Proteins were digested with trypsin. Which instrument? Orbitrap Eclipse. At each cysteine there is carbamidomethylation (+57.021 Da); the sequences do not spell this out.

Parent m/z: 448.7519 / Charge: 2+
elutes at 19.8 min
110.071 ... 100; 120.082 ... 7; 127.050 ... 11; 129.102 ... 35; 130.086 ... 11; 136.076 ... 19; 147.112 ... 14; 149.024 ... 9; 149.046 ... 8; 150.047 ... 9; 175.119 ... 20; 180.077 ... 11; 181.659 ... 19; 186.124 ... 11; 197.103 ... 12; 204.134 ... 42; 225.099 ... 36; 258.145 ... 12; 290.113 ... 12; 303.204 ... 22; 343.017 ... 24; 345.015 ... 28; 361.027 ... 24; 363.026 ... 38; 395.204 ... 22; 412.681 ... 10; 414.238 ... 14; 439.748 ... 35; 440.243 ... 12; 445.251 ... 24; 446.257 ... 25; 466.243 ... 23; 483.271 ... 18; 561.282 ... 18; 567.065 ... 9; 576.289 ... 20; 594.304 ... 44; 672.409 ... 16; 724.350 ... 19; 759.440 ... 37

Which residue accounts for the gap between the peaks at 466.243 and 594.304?
The residue mass of glutamine (Q) is 128.059, which matches the gap of 128.061.

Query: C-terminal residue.
K = lysine.

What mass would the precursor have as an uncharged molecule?
From (m/z − 1.00728) × 2 we get 895.489 Da.

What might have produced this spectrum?
HSAVAQVGK (high)

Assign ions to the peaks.
110.071: H immonium
129.102: y1-H2O
130.086: y1-NH3
147.112: y1
186.124: y2-H2O
197.103: a2
204.134: y2
225.099: b2
258.145: internal SAV
303.204: y3
395.204: b4
414.238: y4-NH3
439.748: p-H2O^2
440.243: p-NH3^2
466.243: b5
576.289: b6-H2O
594.304: b6
672.409: y7
759.440: y8

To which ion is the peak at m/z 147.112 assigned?
What appears at m/z 147.112 is y1, namely the last residue (K), charge 1+.

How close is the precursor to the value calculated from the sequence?
Calculated m/z 448.7511 implies an error of +1.9 ppm.

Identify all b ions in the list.
b2, b4, b5 and b6.